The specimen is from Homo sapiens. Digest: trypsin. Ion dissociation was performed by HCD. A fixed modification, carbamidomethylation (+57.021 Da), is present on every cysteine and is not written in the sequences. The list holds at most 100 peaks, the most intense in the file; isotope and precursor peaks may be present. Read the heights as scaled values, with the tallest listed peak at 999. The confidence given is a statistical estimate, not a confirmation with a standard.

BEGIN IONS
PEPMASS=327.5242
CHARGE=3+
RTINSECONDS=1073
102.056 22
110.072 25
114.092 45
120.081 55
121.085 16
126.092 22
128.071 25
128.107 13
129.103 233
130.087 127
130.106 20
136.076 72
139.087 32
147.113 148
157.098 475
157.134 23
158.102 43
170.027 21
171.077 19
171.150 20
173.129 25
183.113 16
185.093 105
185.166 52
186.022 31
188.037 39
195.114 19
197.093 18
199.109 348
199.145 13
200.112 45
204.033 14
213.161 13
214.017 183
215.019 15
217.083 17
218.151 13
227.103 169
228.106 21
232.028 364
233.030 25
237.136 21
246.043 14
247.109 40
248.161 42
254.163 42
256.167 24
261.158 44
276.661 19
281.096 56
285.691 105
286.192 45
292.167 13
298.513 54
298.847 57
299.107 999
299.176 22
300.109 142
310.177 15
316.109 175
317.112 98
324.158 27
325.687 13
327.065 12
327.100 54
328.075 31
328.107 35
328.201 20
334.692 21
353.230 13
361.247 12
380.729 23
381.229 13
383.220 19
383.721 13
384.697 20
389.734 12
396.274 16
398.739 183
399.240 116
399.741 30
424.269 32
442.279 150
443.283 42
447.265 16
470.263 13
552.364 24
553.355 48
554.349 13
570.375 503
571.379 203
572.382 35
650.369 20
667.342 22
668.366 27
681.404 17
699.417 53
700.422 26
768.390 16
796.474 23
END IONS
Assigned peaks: 102.056 (immonium E), 129.103 (y(1)-18), 130.087 (y(1)-17), 130.106 (y(1)-18 13C), 147.113 (y(1)), 157.098 (a(2)), 158.102 (a(2) 13C), 185.093 (b(2)), 218.151 (y(2)), 285.691 (y(5)^2+), 286.192 (y(5)^2+ 13C), 298.513 (y(8)^3+), 298.847 (y(8)^3+ 13C), 324.158 (int(PPE)), 353.230 (int(PRV)), 389.734 (y(7)-18^2+), 398.739 (y(7)^2+), 399.240 (y(7)^2+ 13C), 399.741 (y(7)^2+ 13C2), 424.269 (int(PRVA)), 447.265 (y(8)^2+), 570.375 (y(5)), 571.379 (y(5) 13C), 572.382 (y(5) 13C2), 650.369 (int(PEPRVA)), 681.404 (y(6)-18), 699.417 (y(6)), 700.422 (y(6) 13C), 796.474 (y(7))
Best hit: SPPEPRVAK (99%)
Mods: none
Bonds covered: 6 of 8
Protein match: NADH-cytochrome b5 reductase 1 (CYB5R1, Q9UHQ9)
Location: 169-177
Taxon: Homo sapiens
Measured neutral mass: 979.551 Da
Order taken from the database: P5-V7